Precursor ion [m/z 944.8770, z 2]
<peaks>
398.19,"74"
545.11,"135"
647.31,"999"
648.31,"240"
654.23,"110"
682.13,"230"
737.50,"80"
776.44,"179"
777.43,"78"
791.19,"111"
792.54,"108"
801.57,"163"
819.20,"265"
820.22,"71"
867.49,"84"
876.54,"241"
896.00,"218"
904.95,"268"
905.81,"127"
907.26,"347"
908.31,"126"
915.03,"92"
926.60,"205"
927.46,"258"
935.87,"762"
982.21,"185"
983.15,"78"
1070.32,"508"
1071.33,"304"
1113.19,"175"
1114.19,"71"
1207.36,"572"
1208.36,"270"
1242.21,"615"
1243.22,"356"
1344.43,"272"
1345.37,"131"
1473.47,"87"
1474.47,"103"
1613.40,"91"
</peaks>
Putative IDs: {"HC(mmts)EEHHYMEPHHTR": "very high"}
Mods: methylthio (MMTS) blocking on C2; Explained intensity: 84%; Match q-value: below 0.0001; Observed mass: 1887.739 Da; Residues the ladder does not order: C2-E3, P10-H12, T13-R14
Fragment ions:
647.31,y5
935.87,precursor-H2O 2+
1242.21,b9
1207.36,y9
1070.32,y8
1243.22,b9 isotope
907.26,y7
1071.33,y8 isotope
1344.43,y10
1208.36,y9 isotope
819.20,b6
876.54,y13 2+
648.31,y5 isotope
682.13,b5
982.21,b7
776.44,y6
1113.19,b8
545.11,b4
1345.37,y10 isotope
908.31,y7 isotope
791.19,a6
654.23,a5
1613.40,b12
1473.47,y11
867.49,y13-H2O 2+
737.50,y11 2+
983.15,b7 isotope
777.43,y6 isotope
398.19,b3-H2O
1114.19,b8 isotope
820.22,b6 isotope

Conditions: Sample species: Bemisia tabaci. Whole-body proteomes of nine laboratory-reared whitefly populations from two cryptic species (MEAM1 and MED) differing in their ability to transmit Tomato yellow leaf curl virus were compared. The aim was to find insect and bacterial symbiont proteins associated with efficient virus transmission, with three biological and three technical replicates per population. Sample conditions: material: whole adult insects; medium: cotton seedlings. Enzyme: trypsin. Acquisition was done on LTQ Orbitrap Velos. Expect fragment mass errors of up to 0.5 m/z.